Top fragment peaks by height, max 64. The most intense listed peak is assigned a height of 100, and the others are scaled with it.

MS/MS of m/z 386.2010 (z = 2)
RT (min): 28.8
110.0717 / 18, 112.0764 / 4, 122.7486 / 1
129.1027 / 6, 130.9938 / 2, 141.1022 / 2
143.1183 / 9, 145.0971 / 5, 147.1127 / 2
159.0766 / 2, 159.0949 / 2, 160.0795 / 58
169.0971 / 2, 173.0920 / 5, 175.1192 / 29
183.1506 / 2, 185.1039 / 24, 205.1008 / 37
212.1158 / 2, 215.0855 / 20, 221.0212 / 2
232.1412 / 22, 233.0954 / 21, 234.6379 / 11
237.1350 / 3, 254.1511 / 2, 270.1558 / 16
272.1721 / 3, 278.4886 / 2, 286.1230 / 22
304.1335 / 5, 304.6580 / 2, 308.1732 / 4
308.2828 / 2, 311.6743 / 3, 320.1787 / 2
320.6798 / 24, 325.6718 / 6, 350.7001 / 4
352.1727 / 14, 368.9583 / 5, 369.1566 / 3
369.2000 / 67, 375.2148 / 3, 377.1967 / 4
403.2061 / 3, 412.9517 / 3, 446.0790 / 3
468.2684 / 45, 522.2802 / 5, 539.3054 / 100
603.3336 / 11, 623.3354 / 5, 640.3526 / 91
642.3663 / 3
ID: MTAVHGR - very strong, 99%
Formula: C31H54N12O9S; Theoretical neutral mass: 770.3857 Da; From protein: Serine/threonine-protein phosphatase 6 regulatory ankyrin repeat subunit B (ANKRD44, Q8N8A2); Residues: 312-318; Protein's organism: Homo sapiens; Measured neutral mass: 770.387 Da; Residues whose order the peaks leave open: none
Peak labels:
110.0717	imm. H
145.0971	int(TA-CO)
173.0920	int(TA)
175.1192	y(1)
205.1008	a(2)
215.0855	b(2)-H2O
232.1412	y(2)
233.0954	b(2)
234.6379	y(4)^2
237.1350	int(VH)
270.1558	y(5)^2
286.1230	b(3)-H2O
304.1335	b(3)
308.1732	int(AVH)
311.6743	y(6)-H2O^2
320.6798	y(6)^2
352.1727	y(3)-NH3
369.2000	y(3)
377.1967	p-H2O^2
403.2061	b(4)
468.2684	y(4)
522.2802	y(5)-NH3
539.3054	y(5)
640.3526	y(6)

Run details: The sample was prepared from Homo sapiens. Fragmentation type: HCD.